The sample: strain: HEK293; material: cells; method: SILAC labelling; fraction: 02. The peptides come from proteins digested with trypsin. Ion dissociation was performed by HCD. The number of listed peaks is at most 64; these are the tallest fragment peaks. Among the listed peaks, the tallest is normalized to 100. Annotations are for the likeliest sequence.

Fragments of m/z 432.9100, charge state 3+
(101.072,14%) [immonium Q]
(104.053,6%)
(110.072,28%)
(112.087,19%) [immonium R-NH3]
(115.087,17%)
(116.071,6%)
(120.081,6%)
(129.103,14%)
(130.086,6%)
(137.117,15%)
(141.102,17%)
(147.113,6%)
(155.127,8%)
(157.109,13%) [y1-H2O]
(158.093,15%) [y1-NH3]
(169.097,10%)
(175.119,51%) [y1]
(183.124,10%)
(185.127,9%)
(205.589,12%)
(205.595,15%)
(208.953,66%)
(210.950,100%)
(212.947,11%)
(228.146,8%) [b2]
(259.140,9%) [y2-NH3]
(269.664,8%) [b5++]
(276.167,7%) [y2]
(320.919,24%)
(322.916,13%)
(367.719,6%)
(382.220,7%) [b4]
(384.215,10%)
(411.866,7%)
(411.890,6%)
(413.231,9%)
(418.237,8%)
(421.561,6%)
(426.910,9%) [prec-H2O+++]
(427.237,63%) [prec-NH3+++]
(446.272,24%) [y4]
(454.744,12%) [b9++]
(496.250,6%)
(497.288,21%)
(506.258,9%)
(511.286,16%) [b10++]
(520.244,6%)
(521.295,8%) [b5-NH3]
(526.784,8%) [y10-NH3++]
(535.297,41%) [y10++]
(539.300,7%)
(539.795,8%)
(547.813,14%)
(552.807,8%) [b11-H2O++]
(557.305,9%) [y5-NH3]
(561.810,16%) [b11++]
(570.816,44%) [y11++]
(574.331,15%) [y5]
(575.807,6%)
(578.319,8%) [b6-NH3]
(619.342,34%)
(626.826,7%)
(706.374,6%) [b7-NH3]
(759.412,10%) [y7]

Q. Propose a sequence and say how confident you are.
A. RAPGRGQQGLTR (prob. 90%)

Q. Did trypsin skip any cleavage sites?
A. 2 missed: after R1 and R5.